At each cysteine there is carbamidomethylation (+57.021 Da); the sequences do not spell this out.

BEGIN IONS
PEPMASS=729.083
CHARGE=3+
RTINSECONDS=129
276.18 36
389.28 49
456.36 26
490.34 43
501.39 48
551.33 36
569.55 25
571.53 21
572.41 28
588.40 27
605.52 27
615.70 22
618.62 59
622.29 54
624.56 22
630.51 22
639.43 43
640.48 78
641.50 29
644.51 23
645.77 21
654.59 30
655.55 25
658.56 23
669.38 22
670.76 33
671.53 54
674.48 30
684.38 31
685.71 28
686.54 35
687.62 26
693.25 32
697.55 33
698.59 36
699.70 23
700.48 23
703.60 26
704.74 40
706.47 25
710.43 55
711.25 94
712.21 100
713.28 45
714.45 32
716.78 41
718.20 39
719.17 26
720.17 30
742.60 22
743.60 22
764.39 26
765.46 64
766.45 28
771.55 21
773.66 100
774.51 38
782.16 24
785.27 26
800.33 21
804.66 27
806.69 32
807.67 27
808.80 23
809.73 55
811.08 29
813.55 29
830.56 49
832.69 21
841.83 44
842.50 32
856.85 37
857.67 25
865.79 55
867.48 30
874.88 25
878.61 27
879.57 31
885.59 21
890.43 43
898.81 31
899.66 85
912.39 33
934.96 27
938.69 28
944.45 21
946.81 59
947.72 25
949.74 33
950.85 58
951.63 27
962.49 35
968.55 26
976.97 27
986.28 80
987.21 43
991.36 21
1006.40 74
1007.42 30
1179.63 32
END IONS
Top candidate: TLAGLLAGGALGLAGALM(+15.99)QTLTR (prob. 99%)
PTMs: oxidation on M18
Formula: C95H169N27O29S
Theoretical neutral mass: 2184.2300 Da
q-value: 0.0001
Neutral mass: 2184.227 Da
Order not fixed by the main ion series: T1-L2, G4-L5, A10-L11, G12-A16, M18-Q19, T22-R23
Peak annotations: {"276.18": "y(2)", "389.28": "y(3)", "490.34": "y(4)", "765.46": "y(6)", "878.61": "y(7)", "624.56": "y(12)²⁺", "716.78": "y(14)²⁺", "773.66": "y(16)²⁺", "865.79": "y(18)²⁺", "950.85": "y(20)²⁺", "986.28": "y(21)²⁺", "456.36": "b(5)", "569.55": "b(6)", "640.48": "b(7)", "697.55": "b(8)", "938.69": "b(11)", "654.59": "b(16)²⁺", "711.25": "b(17)²⁺", "1006.40": "b(22)²⁺ or y(9)", "641.50": "b(7)+i", "766.45": "y(6)+i"}

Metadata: Peptides were produced with trypsin as the protease. Measurements were performed with LTQ Orbitrap Velos as the instrument. The fragment scans are low resolution (about ±0.5 m/z).